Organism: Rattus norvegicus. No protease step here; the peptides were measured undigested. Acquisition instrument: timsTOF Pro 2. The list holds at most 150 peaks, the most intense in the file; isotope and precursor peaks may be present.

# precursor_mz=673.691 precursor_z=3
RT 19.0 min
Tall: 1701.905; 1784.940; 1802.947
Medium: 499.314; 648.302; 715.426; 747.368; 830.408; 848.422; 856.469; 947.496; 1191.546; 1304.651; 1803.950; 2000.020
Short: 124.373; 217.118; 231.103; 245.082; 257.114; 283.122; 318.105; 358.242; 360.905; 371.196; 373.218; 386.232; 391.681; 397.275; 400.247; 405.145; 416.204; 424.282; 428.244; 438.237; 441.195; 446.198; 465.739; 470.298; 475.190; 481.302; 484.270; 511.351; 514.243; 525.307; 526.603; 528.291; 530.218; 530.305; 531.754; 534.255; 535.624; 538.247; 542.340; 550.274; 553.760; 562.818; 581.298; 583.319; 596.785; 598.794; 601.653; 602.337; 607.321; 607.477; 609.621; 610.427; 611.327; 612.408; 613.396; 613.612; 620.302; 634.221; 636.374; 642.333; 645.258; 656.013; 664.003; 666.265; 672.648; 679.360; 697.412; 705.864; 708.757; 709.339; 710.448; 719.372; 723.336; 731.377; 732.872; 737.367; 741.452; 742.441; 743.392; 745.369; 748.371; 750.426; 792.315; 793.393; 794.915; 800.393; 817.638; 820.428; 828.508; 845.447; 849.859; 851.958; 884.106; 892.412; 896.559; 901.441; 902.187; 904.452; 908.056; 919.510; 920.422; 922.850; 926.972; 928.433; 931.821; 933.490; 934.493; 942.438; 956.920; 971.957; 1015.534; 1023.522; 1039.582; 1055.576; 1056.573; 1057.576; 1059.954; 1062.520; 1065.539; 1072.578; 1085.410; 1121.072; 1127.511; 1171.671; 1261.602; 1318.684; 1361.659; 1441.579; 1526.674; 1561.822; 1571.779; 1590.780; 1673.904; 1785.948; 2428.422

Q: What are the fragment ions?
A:
217.12 y2+
530.31 y5+
715.43 y7+
828.51 y8+
1072.58 y10+
1171.67 y11+
743.39 y15++
371.20 b3+
534.26 b4+
648.30 b6+
747.37 b7+
848.42 b8+
947.50 b9+
1062.52 b10+
531.75 b10++
1191.55 b11+
1304.65 b12+
1361.66 b13+
745.37 b14++
794.92 b15++
1701.91 b16+
1802.95 b17+
697.41 y7-H2O+
1055.58 y10-NH3+
528.29 y10-NH3++
830.41 b8-H2O+
416.20 b8-NH3++
465.74 b9-NH3++
1571.78 b15-NH3+
1784.94 b17-H2O+
620.30 a6+
719.37 a7+
820.43 a8+
1673.90 a16+
428.24 int. ELGK
748.37 b7+ iso1
1785.95 b17-H2O+ iso1
1803.95 b17+ iso1

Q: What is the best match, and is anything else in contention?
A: RVDYGGVTVDELGKVLTPT
Confidence in the match: 99%
Next best: -

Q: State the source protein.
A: Phosphatidylethanolamine-binding protein 1 (Pebp1, P31044), residues 26 to 44.